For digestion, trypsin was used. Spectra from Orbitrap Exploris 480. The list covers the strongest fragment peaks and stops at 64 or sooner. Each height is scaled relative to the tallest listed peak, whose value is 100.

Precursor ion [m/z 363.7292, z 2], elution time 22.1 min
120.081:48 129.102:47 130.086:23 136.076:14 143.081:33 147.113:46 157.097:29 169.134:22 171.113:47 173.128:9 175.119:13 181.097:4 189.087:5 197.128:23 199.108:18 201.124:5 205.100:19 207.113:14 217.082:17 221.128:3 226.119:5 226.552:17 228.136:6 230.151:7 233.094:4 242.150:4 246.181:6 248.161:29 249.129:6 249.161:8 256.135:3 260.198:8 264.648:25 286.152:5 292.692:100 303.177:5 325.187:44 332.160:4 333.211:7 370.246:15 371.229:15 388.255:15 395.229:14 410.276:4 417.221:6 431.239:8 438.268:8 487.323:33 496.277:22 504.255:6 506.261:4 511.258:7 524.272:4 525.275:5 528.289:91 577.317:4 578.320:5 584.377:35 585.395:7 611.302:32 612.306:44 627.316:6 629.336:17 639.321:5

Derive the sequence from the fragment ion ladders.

With m/z 363.7292 and charge 2+, the precursor has a neutral mass of 725.444 Da.

y ions in order from the C-terminus, measured from water plus a proton (19.018):
y1 147.113: +128.095 = K
y2 260.198: +113.085 = L/I
y3 388.255: +128.057 = Q
y4 487.323: +99.068 = V
y5 584.377: +97.054 = P
Whole peptide (MH+) minus the last y ion: 142.07 = perhaps A + A

So far the sequence reads [142.07]PVQLK, with masses in place of the unread parts. L = Leu or Ile.

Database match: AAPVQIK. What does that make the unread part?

AA weighs 142.074, for the gap of 142.07.
Calculated mass 725.444 Da; observed 725.444 Da.

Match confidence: near certain
Identified fragments: 147.113: y1; 260.198: y2; 388.255: y3; 487.323: y4; 584.377: y5; 292.692: y5^2; 143.081: b2; 129.102: y1-H2O; 130.086: y1-NH3; 370.246: y3-H2O; 371.229: y3-NH3; 325.187: internal PVQ; 438.268: internal PVQI